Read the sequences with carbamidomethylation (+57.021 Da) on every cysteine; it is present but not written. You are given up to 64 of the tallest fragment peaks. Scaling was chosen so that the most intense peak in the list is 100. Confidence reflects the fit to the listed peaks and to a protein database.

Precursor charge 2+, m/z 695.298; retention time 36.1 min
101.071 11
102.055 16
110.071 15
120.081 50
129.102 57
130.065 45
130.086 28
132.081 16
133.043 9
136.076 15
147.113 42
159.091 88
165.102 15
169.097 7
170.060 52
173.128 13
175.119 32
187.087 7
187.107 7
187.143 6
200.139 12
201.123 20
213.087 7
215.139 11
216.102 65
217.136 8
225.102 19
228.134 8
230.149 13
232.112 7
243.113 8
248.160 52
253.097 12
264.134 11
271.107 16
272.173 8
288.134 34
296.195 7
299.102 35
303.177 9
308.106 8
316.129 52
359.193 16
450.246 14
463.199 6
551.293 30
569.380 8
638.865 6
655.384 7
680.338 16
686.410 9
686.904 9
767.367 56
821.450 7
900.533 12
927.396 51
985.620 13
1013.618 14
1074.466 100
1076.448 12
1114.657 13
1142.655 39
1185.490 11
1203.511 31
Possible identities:
1) WEFCSETFQR, probability 99%
PTMs: only the fixed ones; Monoisotopic mass: 1388.5819 Da; Explained intensity: 44%; Measured neutral mass: 1388.581 Da
Marked peaks:
- 101.071: imm Q
- 102.055: imm E
- 120.081: imm F
- 133.043: imm C(cam)
- 159.091: imm W
- 175.119: y1
- 288.134: a2
- 303.177: y2
- 308.106: internal FC
- 316.129: b2
- 450.246: y3
- 463.199: b3
- 551.293: y4
- 680.338: y5
- 767.367: y6
- 927.396: y7
- 1074.466: y8
- 1185.490: y9-H2O
- 1203.511: y9

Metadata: The biological source of the sample is Homo sapiens. Fragment ions were generated by HCD.